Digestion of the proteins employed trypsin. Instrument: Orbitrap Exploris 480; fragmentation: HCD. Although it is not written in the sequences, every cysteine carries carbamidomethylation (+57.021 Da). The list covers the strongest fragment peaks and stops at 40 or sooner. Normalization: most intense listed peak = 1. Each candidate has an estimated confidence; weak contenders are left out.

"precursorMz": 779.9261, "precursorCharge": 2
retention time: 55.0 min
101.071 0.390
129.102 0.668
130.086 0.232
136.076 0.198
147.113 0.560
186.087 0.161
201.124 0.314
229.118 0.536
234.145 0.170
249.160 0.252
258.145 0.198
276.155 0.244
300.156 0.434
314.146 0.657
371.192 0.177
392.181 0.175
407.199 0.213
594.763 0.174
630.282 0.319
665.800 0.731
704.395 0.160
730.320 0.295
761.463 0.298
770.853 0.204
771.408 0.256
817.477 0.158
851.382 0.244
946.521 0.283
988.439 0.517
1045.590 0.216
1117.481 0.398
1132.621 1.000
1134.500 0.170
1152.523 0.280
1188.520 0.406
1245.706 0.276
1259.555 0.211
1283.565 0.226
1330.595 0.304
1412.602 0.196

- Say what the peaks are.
  y(1) +K = 147.113; y(2) +S = 234.145; y(6) = 704.395; y(7) +I = 817.477; y(8) +E = 946.521; y(9) +V = 1045.590; y(10) +S = 1132.621; y(11) +I = 1245.706; b(2) +AN = 186.087; b(3) +Q = 314.146; y(1)-H2O = 129.102; y(1)-NH3 = 130.086; prec-NH3++ = 771.408; Q immonium = 101.071

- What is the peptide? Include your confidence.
    ANQISVEIKNDLSK (confidence 99%)

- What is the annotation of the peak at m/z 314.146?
  The signal at m/z 314.146 corresponds to b(3), namely the first 3 residues (ANQ), charge 1+.

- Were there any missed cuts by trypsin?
  The chain stayed uncut after K9, which makes 1.

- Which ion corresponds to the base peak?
  The annotation at m/z 1132.621 is y(10), which stands for the last 10 residues (SVEIKNDLSK), charge 1+.

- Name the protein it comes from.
  RNA polymerase Rpb6 (BT_0574, Q8AA91, Bacteroides thetaiotaomicron), residues 38 to 51; it is shared, with other genes numbering 1.